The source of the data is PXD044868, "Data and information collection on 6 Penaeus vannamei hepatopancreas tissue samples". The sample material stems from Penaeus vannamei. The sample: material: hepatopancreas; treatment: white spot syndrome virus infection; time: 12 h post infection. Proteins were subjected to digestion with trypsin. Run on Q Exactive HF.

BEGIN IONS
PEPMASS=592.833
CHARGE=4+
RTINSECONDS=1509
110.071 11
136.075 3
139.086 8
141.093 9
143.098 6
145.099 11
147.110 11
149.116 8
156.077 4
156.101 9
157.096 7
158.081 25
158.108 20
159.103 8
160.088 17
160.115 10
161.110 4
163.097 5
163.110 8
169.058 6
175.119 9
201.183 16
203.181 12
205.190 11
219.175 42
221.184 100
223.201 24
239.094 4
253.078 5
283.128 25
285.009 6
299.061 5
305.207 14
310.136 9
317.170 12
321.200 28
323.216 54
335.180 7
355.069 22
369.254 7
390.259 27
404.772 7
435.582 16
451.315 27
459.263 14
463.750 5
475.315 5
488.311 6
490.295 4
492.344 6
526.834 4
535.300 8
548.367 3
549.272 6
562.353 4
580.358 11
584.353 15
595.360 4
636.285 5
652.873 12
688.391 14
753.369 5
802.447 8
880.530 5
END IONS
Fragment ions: 451.32 (y1), 580.36 (y2), 369.25 (b1 2+), 488.31 (b3 2+), 595.36 (b5 2+), 652.87 (b6 2+), 435.58 (b6 3+), 688.39 (b7 2+), 459.26 (b7 3+), 802.45 (b9 2+), 535.30 (b9 3+), 562.35 (y2-H2O), 110.07 (imm H)
Possible peptides:
1. (itraq8)-K(itraq8)THVDDAIDNAEK(itraq8)	99%
Modifications: an iTRAQ 8-plex tag on the N-terminus, an iTRAQ 8-plex tag on K1 and an iTRAQ 8-plex tag on K13
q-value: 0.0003